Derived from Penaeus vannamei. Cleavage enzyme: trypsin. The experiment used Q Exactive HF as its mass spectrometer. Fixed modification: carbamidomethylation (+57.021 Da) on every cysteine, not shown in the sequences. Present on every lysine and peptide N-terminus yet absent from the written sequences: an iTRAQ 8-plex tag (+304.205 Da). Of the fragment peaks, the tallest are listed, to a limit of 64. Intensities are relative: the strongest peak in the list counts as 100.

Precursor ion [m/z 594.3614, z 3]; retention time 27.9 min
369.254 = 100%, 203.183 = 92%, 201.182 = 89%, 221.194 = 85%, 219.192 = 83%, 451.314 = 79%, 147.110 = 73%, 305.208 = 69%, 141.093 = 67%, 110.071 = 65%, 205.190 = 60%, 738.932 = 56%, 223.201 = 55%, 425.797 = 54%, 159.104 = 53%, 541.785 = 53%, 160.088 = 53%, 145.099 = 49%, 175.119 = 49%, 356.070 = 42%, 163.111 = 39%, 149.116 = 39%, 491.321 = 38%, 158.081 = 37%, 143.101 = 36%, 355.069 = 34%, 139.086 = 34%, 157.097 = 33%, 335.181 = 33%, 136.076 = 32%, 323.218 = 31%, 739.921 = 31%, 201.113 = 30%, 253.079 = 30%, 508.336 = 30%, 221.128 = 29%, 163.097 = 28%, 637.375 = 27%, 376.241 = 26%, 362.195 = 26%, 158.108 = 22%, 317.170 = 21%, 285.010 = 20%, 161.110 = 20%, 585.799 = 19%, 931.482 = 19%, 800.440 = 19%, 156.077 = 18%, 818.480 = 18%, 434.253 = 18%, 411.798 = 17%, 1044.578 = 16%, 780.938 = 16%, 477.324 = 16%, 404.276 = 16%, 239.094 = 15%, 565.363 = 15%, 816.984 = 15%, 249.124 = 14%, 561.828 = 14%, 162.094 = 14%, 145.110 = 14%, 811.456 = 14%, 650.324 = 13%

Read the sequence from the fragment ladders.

The uncharged mass of the precursor at m/z 594.3614 (3+) is 1780.062 Da.

y ions in order from the C-terminus, measured from water plus a proton (19.018):
y1 451.314: +432.296 = K(+304.21)
y2 508.336: +57.022 = G
y3 637.375: +129.039 = E
y4 800.440: +163.065 = Y
y5 931.482: +131.042 = M
y6 1044.578: +113.096 = L/I
From the end of the y ladder to the whole peptide (MH+): 736.49 = K(+304.21) with the terminal +304.21

The spectrum is assigned to KIMYEGK, calculated mass 1780.069 Da. The steps do not tell L from I, so the letters chosen there are not shown by the ladders.

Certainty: 0.99
Annotation:
ion	m/z
Y immonium	136.076
cleaved tag	305.208
b1(2+)	369.254
b2(2+)	425.797
y1	451.314
b3(2+)	491.321
y2	508.336
y3	637.375
y4	800.440
y5	931.482
y6	1044.578